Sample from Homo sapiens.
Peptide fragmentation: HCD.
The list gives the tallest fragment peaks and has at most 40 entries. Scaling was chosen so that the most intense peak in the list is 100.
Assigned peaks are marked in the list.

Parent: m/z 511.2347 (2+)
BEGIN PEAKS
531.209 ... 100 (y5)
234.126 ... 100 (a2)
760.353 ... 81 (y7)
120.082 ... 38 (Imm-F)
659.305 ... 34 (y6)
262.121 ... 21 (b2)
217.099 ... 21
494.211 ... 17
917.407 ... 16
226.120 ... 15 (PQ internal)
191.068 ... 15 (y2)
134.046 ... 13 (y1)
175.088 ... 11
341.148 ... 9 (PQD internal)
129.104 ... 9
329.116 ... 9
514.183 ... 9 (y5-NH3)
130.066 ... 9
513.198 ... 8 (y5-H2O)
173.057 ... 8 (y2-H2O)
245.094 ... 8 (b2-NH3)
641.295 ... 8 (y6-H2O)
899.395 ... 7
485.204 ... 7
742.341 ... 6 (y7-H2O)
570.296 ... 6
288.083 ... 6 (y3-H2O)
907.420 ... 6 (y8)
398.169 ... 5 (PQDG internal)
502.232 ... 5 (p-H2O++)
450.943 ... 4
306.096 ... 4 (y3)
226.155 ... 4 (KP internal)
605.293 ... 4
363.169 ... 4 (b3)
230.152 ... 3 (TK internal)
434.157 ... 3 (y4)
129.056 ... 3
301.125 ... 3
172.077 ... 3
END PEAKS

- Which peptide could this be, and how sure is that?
  NFTKPQDGD 99%

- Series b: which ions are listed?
  b2 and b3.

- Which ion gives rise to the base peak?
  The peak at m/z 531.209 comes from y5, that is, the last 5 residues (PQDGD), charge 1+.

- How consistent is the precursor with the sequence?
  Against the calculated m/z of 511.2329, the error is +3.5 ppm.